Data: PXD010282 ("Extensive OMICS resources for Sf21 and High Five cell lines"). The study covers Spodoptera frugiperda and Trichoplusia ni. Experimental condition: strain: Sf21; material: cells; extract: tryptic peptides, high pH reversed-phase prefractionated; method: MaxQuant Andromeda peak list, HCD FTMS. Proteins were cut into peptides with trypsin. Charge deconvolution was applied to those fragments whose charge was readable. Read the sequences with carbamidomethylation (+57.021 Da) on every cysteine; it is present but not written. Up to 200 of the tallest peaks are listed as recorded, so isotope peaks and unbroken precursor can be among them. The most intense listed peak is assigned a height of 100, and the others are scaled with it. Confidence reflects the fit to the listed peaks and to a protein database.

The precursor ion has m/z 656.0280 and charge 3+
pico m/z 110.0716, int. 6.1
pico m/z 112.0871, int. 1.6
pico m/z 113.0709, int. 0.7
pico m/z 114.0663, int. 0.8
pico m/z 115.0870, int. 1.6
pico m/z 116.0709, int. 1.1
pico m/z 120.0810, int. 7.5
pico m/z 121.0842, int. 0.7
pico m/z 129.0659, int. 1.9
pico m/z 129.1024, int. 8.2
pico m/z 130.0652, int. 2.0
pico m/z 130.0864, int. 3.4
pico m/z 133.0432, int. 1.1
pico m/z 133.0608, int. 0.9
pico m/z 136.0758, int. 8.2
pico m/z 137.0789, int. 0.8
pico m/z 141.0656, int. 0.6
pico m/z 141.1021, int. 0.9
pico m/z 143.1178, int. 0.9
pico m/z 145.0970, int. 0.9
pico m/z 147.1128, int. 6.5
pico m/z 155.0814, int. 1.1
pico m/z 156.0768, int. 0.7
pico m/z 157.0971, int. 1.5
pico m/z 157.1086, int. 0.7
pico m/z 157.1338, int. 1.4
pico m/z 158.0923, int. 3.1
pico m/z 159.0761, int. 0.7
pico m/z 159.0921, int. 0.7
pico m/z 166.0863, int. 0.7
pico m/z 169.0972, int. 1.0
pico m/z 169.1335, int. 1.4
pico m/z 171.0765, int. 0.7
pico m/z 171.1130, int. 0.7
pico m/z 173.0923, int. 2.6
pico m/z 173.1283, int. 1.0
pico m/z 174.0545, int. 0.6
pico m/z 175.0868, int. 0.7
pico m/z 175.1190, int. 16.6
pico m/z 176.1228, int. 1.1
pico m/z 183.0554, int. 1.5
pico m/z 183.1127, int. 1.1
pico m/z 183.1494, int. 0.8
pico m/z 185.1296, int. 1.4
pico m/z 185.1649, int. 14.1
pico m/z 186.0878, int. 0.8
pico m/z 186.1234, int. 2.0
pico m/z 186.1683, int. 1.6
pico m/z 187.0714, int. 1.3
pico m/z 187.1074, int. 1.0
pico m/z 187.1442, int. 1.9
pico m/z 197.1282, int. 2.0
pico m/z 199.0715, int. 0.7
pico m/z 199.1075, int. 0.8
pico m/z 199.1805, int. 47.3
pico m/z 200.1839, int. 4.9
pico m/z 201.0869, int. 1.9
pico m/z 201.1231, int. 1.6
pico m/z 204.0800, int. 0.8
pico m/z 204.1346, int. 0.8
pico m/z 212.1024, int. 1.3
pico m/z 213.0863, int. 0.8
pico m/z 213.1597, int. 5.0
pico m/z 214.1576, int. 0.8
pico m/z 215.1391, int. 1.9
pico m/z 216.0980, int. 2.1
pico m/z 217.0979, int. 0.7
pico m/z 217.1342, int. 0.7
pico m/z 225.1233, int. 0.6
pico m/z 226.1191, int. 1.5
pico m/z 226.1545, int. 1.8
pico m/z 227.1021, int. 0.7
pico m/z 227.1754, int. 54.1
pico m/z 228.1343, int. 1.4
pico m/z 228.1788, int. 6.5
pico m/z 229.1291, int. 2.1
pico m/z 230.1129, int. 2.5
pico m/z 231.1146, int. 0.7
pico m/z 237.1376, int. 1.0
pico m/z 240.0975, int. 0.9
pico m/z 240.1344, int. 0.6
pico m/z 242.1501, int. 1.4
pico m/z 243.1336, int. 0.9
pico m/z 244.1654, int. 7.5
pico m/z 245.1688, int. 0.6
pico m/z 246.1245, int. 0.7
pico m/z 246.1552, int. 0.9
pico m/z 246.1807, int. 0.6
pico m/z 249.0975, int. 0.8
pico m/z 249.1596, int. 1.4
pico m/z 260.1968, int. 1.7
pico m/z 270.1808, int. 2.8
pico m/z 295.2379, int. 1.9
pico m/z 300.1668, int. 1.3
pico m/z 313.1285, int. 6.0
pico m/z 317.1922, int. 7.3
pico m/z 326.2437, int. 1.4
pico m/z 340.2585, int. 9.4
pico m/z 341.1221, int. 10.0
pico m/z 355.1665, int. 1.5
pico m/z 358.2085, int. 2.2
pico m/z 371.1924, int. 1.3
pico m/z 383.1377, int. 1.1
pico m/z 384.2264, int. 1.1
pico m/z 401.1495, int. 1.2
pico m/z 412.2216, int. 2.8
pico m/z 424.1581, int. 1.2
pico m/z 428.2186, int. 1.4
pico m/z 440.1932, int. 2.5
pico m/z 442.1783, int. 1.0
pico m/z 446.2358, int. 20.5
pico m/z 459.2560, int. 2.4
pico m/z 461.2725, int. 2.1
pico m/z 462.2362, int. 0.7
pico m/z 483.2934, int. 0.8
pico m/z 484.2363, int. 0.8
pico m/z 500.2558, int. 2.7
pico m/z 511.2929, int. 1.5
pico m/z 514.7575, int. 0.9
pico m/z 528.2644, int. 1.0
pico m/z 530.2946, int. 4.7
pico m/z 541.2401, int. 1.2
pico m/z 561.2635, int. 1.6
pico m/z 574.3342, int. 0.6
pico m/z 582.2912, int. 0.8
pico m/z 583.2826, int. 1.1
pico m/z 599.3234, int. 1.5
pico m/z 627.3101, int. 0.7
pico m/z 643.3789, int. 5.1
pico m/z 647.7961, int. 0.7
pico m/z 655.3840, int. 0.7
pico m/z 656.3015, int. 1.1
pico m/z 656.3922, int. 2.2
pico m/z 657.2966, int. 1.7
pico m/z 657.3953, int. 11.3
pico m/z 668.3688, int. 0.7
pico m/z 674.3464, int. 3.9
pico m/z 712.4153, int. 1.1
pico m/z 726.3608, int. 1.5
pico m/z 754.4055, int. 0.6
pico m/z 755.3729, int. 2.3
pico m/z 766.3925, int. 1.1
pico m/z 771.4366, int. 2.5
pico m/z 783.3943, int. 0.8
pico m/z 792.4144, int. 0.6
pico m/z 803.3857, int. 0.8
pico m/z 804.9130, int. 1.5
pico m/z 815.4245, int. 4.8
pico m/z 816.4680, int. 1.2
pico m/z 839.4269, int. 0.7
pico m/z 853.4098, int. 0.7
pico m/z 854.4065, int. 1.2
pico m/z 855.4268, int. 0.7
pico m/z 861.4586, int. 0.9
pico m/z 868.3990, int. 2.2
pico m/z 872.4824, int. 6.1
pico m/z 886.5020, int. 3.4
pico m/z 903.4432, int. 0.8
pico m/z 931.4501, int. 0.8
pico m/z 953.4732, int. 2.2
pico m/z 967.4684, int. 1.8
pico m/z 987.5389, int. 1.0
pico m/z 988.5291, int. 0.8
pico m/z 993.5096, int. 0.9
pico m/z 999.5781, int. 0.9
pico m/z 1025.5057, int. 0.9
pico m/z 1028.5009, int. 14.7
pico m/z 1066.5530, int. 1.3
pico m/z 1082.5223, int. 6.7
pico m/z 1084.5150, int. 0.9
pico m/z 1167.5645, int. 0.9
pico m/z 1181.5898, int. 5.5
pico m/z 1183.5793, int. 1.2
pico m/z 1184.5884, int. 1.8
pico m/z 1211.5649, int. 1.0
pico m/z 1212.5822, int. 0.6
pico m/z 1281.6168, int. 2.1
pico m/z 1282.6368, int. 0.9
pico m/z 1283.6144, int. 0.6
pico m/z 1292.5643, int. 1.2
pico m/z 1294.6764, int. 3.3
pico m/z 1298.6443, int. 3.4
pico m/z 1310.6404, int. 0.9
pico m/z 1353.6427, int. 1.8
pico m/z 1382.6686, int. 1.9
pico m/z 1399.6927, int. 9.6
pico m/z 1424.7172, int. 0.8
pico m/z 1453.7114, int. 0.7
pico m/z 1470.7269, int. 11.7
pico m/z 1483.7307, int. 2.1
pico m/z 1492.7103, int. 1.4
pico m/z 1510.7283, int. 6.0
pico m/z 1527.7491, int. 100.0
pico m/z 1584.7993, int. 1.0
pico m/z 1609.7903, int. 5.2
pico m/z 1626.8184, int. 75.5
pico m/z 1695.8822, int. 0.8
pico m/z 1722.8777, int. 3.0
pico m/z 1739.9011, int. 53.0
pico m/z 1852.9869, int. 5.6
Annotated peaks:
  175.1190 y1 +R
  246.1552 y2 +A
  317.1922 y3 +A
  446.2358 y4 +E
  561.2635 y5 +D
  674.3464 y6 +L
  803.3857 y7 +E
  931.4501 y8 +Q
  1028.5009 y9 +P
  514.7575 y9 2+
  1298.6443 y11 +NR
  1399.6927 y12 +T
  1470.7269 y13 +A
  1527.7491 y14 +G
  1626.8184 y15 +V
  1739.9011 y16 +I
  1852.9869 y17 +L
  227.1754 b2 +LL
  340.2585 b3 +I
  157.1086 y1-H2O
  158.0923 y1-NH3
  229.1291 y2-NH3
  300.1668 y3-NH3
  1167.5645 y10-NH3
  1281.6168 y11-NH3
  1382.6686 y12-NH3
  1453.7114 y13-NH3
  1510.7283 y14-NH3
  755.3729 y14-H2O 2+
  1609.7903 y15-NH3
  804.9130 y15-H2O 2+
  1722.8777 y16-NH3
  199.1805 a2
  129.0659 int. GA
  129.1024 int. VG-CO
  145.0970 int. AT-CO
  155.0814 int. AT-H2O
  157.0971 int. VG
  173.0923 int. AT
  185.1649 int. IV-CO
  201.0869 int. EA
  212.1024 int. GAT-H2O
  213.1597 int. IV
  215.1391 int. EL-CO
  216.0980 int. TN
  225.1233 int. EL-H2O
  226.1191 int. PQ
  228.1343 int. VGA
  230.1129 int. GAT
  243.1336 int. EL
  270.1808 int. IVG
  326.2437 int. LIV
  371.1924 int. QEL
  112.0871 imm(R-NH3)
  176.1228 y1 isotope
  186.1683 int. IV-CO isotope
  200.1839 a2 isotope
  228.1788 b2 isotope
  231.1146 int. GAT isotope
Putative peptide: LLIVGATNRPQELDEAAR - 0.99
Modified residues: none
Formula: C84H144N26O28
Monoisotopic mass: 1965.0643 Da
Explained intensity: 68%
Precursor neutral mass: 1965.062 Da
Order taken from the database: N8-R9